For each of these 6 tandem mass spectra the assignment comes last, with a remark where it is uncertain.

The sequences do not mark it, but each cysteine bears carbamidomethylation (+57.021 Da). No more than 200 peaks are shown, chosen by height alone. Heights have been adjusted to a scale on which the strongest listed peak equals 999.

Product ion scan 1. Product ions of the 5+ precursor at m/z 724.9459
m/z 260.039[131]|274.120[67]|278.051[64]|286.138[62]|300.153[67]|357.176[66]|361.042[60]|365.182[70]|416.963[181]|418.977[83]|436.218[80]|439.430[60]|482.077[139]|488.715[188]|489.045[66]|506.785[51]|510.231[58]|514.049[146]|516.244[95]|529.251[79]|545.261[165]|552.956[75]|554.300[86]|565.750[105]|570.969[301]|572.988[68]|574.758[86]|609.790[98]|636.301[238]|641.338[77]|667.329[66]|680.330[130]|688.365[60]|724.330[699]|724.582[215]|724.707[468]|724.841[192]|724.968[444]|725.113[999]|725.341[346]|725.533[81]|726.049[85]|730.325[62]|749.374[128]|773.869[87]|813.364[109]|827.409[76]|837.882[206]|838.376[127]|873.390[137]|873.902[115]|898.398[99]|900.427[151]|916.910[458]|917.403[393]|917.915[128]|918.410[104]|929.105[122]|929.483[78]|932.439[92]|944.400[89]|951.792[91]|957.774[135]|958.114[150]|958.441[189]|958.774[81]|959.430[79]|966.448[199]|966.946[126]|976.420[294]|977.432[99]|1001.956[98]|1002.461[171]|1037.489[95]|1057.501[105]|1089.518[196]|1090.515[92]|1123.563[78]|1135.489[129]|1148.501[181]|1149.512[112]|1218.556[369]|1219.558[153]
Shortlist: {"LMSKEVEDSELADVAAVSAGNNHEVGSMIAEAMSK at M+1": 0.90}
Elemental formula: C149H247N41O57S3 | Monoisotopic mass: 3618.6852 Da | Bond coverage: 15 of 34 | Order not fixed by the main ion series: L1-V6, E7-D8, L11-V14, G20-E24, V25-M28, A30-E31, M33-K35
Annotated peaks: int(ADV) at 286.138 | int(LAD) at 300.153 | int(ADVA) at 357.176 | y3 at 365.182 | y4 at 436.218 | b9²⁺ at 510.231 | b10-H2O²⁺ at 565.750 | b10²⁺ at 574.758 | y6 at 636.301 | b6 at 688.365 | y7 at 749.374 | b14²⁺ at 773.869 | y16²⁺ at 837.882 | y17²⁺ at 873.390 | y18²⁺ at 916.910 | b8 at 932.439 | b28³⁺ at 957.774 | b28³⁺ iso1 at 958.114 | b28³⁺ iso2 at 958.441 | b28³⁺ iso3 at 958.774 | y19²⁺ at 966.448 | y19²⁺ iso1 at 966.946 | y20²⁺ at 1001.956 | b9-NH3 at 1002.461 | y21²⁺ at 1037.489 | y11 at 1123.563 | b10 at 1148.501 | b10 iso1 at 1149.512

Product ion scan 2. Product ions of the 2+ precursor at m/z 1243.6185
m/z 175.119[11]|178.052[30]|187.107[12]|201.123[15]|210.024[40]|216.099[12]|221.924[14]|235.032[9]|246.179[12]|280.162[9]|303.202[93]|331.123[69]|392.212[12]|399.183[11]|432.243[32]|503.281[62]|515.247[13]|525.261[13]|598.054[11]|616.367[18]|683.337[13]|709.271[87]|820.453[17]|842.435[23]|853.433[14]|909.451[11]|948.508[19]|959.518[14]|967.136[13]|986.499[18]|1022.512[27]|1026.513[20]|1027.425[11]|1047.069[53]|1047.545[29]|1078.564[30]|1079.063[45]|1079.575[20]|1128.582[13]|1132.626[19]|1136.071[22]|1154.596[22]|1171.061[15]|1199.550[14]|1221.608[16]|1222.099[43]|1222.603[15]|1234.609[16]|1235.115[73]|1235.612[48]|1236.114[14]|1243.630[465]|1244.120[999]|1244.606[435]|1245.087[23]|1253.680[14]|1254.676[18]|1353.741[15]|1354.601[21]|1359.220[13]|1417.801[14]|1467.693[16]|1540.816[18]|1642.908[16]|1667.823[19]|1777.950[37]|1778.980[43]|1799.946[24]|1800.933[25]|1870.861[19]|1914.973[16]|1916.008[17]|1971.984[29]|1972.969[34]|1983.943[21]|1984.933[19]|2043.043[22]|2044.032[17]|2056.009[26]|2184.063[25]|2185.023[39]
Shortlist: {"TNDLAGDGTTTSVVLAQGFIAEGVK plus a sodium ion in place of a proton (+21.982 Da), site not determined": 0.90}
Annotated peaks: int(SV) at 187.107 | b2 at 216.099 | y2 at 246.179 | y3 at 303.202 | b3 at 331.123 | y4 at 432.243 | y5 at 503.281 | b5 at 515.247 | y6 at 616.367 | b7 at 709.271 | y8 at 820.453 | y9 at 948.508 | y20²⁺ at 986.499 | y22²⁺ at 1078.564 | y22²⁺ iso1 at 1079.063 | y11 at 1132.626 | y23²⁺ at 1136.071 | prec-H2O²⁺ at 1234.609 | prec-NH3²⁺ at 1235.115 | prec-NH3²⁺ iso1 at 1235.612 | prec-NH3²⁺ iso2 at 1236.114 | b14 at 1354.601 | y14 at 1417.801 | b15 at 1467.693 | y18 at 1777.950 | b19 at 1870.861 | y19 at 1914.973 | y20 at 1971.984 | b20 at 1983.943 | b20 iso1 at 1984.933 | y21 at 2043.043 | y21 iso1 at 2044.032 | b22 at 2184.063

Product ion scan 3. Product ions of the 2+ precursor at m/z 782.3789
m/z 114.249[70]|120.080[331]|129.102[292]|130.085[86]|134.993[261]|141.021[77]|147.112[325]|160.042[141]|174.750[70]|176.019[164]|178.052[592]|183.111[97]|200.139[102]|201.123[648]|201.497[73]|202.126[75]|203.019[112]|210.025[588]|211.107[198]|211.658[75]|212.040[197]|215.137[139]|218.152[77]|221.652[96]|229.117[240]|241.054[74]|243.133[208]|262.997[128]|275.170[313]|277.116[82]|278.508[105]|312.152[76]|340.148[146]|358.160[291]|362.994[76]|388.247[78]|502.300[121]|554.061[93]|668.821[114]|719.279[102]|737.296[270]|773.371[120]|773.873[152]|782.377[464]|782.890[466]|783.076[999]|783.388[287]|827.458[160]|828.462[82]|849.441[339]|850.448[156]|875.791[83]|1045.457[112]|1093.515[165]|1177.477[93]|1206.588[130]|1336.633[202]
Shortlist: {"EVELEDPVENIGAK and a sodium ion in place of a proton (+21.982 Da), position not fixed by the fragments": 0.90}
Annotated peaks: y1-H2O at 129.102 | y1-NH3 at 130.085 | y1 at 147.112 | y2-H2O at 200.139 | a2 at 201.123 | a2 iso1 at 202.126 | b2-H2O at 211.107 | y2 at 218.152 | b2 at 229.117 | y3 at 275.170 | int(DPV) at 312.152 | b3-H2O at 340.148 | b3 at 358.160 | y4 at 388.247 | y5 at 502.300 | b6-H2O at 719.279 | b6 at 737.296 | prec-H2O²⁺ at 773.371 | prec-NH3²⁺ at 773.873 | prec²⁺ at 782.377 | y8 at 827.458 | y8 iso1 at 828.462 | y10 at 1093.515 | y11 at 1206.588

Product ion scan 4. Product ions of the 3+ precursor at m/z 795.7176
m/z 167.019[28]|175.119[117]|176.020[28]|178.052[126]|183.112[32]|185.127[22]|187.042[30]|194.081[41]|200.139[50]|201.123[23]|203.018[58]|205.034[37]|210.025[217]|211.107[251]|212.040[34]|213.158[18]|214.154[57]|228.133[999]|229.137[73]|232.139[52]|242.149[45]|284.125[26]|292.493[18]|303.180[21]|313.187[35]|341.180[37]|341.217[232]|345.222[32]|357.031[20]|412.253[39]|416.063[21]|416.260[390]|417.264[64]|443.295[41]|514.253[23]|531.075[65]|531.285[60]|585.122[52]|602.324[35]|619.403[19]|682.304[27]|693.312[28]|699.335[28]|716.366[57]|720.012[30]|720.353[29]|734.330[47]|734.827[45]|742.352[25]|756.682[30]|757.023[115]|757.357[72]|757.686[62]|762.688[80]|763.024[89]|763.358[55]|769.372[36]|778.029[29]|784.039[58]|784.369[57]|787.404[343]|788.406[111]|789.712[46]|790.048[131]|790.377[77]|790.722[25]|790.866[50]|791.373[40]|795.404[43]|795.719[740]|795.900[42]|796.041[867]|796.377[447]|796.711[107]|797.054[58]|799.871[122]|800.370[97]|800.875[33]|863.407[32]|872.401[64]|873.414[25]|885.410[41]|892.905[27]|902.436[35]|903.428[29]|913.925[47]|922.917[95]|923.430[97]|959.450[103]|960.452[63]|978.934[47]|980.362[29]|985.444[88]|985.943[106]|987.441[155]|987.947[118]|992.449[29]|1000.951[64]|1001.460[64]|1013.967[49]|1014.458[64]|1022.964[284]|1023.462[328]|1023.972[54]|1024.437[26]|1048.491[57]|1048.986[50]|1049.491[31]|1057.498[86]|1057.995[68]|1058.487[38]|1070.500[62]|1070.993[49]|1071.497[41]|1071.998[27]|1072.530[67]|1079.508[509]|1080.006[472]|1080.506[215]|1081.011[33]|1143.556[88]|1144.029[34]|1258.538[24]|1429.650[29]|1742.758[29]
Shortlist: unidentified

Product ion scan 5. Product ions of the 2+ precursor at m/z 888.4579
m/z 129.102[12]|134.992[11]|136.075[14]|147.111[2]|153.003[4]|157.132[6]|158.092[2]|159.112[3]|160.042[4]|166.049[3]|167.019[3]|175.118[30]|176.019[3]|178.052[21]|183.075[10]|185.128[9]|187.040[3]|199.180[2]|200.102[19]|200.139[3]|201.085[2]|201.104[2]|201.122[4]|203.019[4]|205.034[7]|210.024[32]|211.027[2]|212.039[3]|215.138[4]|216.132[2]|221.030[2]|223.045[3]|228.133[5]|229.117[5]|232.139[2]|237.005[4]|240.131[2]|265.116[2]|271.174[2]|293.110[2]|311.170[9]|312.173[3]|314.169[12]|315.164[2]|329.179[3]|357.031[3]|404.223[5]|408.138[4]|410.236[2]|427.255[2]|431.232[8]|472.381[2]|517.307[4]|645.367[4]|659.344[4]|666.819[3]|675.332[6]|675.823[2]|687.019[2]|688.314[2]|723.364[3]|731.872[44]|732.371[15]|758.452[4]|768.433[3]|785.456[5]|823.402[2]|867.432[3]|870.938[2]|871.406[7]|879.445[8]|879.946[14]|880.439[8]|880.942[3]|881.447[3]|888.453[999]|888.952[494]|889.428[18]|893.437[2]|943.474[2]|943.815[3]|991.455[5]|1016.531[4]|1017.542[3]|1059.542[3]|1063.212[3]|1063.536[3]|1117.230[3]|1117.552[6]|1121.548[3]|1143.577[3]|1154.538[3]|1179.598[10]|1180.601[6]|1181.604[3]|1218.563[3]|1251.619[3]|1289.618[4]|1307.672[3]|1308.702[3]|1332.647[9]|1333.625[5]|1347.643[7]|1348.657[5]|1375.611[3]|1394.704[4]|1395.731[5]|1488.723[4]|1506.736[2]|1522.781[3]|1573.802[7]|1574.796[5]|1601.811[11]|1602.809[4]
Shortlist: {"AIELPNAMENAGAALIR and a sodium ion in place of a proton (+21.982 Da), position not fixed by the fragments": 0.40}
Annotated peaks: a2 at 157.132 | y1-NH3 at 158.092 | y1 at 175.118 | b2 at 185.128 | int(AGA) at 200.102 | int(AGA) iso1 at 201.104 | y2-NH3 at 271.174 | b3 at 314.169 | b4 at 427.255 | y13-NH3²⁺ at 666.819 | y13²⁺ at 675.332 | y14-NH3²⁺ at 723.364 | y14²⁺ at 731.872 | y14²⁺ iso1 at 732.371 | y8-NH3 at 768.433 | y8 at 785.456 | b8-NH3 at 823.402 | prec-H2O²⁺ at 879.445 | prec-NH3²⁺ at 879.946 | prec²⁺ at 888.453 | prec²⁺ iso1 at 888.952 | b9 at 991.455 | y11-NH3 at 1121.548 | y13-NH3 at 1332.647 | b14 at 1375.611 | b15 at 1488.723 | y15-H2O at 1573.802 | y15-H2O iso1 at 1574.796 | b16 at 1601.811 | b16 iso1 at 1602.809

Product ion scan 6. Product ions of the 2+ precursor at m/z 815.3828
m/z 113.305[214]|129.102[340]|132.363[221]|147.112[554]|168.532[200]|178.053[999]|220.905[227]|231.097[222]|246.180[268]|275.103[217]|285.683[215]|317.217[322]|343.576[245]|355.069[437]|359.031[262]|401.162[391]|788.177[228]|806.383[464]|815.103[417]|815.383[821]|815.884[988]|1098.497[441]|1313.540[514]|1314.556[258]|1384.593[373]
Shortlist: {"ETSTIVGDGSTQDAVK plus a sodium ion in place of a proton (+21.982 Da), site not determined": 0.40}
Annotated peaks: y1-H2O at 129.102 | y1 at 147.112 | b2 at 231.097 | y2 at 246.180 | y3 at 317.217 | b4-H2O at 401.162 | prec²⁺ at 815.383 | prec²⁺ iso1 at 815.884 | y11 at 1098.497 | b13 at 1313.540

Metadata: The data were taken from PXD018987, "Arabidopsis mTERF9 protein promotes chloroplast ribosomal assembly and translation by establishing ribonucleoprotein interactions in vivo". Taxon: Arabidopsis thaliana. The study defines the in vivo protein interactome of the chloroplast mTERF9 protein in Arabidopsis by co-immunoprecipitation followed by mass spectrometry. Immunoprecipitates from the mTERF9 bait line are compared with wild-type controls, each in triplicate and each done in two conditions, coded as with and without (probably RNase treatment). Digestion protease: trypsin. Instrument: Q Exactive.